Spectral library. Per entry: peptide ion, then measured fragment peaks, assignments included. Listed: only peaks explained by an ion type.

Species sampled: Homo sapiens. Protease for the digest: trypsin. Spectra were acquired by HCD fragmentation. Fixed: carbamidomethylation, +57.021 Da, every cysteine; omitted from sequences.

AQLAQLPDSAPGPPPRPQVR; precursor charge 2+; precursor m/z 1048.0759
101.071|7% Imm-Q,
157.109|5% y1-H2O,
175.119|70% y1,
183.077|14% b2-NH3,
200.103|79% b2,
242.150|7% internal-QL,
274.188|5% y2,
296.162|9% b3-NH3,
300.119|5% internal-PDS,
313.188|100% b3,
367.198|7% b4-NH3,
384.225|39% b4,
426.273|5% internal-LAQL,
495.256|8% b5-NH3,
499.300|23% y4,
512.283|23% b5,
550.821|8% y10 2+,
597.372|5% a6,
625.369|21% b6,
629.856|58% y12 2+,
735.427|5% y6-NH3,
735.895|7% y14 2+,
832.482|8% y7-NH3,
929.534|11% y8-NH3,
946.561|8% y8,
986.554|8% y9-NH3,
1039.566|5% p-NH3 2+,
1083.608|46% y10-NH3,
1100.635|15% y10,
1154.647|5% y11-NH3,
1171.672|5% y11,
1241.676|15% y12-NH3,
1258.705|16% y12,
1453.759|28% y14-NH3,
1470.783|10% y14,
1566.853|5% y15-NH3
Confidence in the match: secure

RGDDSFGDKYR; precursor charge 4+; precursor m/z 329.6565
112.087|6% Imm-R-NH3,
120.081|100% Imm-F,
136.076|4% Imm-Y,
156.077|4% b3-H2O 2+,
175.119|16% y1,
214.130|23% b2,
225.129|12% y3-NH3 2+,
233.642|11% y3 2+,
291.155|11% y4 2+,
310.661|5% y5-H2O 2+,
319.666|52% y5 2+,
338.182|30% y2,
393.200|26% y6 2+,
426.172|4% b4-H2O,
436.718|4% y7 2+,
444.184|39% b4,
466.278|22% y3,
513.206|7% b5-H2O,
531.216|8% b5,
581.303|6% y4,
638.325|29% y5
Confidence in the match: secure

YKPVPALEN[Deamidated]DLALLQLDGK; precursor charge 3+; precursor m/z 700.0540
129.102|100% y1-H2O,
130.086|18% y1-NH3,
136.076|29% Imm-Y,
141.102|10% internal-PA-CO,
147.112|30% y1,
157.133|28% internal-AL-CO,
169.097|39% internal-PA,
169.133|30% internal-PV-CO,
185.128|43% internal-AL,
186.123|11% y2-H2O,
197.128|20% internal-PV,
199.180|18% internal-LL-CO,
204.134|61% y2,
227.175|10% internal-LL,
231.060|10% internal-N[Deamidated]D,
242.149|22% internal-LQ,
243.133|17% internal-LE,
282.181|30% internal-PAL,
292.165|21% b2,
294.180|11% internal-PVP,
298.212|28% internal-LAL,
319.161|38% y3,
325.222|15% internal-KPV,
355.234|18% internal-LLQ,
357.177|13% internal-QLD,
365.217|16% internal-PVPA,
411.224|24% internal-PALE,
415.181|13% internal-N[Deamidated]DLA,
432.245|39% y4,
471.258|16% b4-NH3,
542.292|26% y5-H2O,
543.276|32% y5-NH3,
560.302|42% y5,
641.276|31% internal-PALEN[Deamidated]D,
656.374|19% b6,
673.387|65% y6,
769.465|17% b7,
786.470|64% y7,
857.506|50% y8,
898.503|10% b8,
970.588|22% y9,
1128.552|28% b10,
1200.651|20% y11,
1329.698|9% y12
Confidence in the match: secure

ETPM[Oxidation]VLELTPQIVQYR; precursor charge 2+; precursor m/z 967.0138
245.097|33% internal-PM[Oxidation],
344.167|36% internal-PM[Oxidation]V,
457.180|6% b4-H2O,
457.254|8% internal-PM[Oxidation]VL,
466.247|6% y3,
556.249|19% b5-H2O,
565.316|7% y4,
574.254|5% b5,
586.294|16% internal-PM[Oxidation]VLE,
669.334|8% b6-H2O,
699.384|13% internal-PM[Oxidation]VLEL,
798.376|5% b7-H2O,
843.454|5% y14-NH3 2+,
851.975|23% y14 2+,
852.474|30% y14 2+ iso1,
903.512|100% y7,
911.467|5% b8-H2O,
1004.562|59% y8,
1117.651|43% y9,
1246.689|51% y10,
1359.772|44% y11,
1458.852|15% y12
Confidence in the match: secure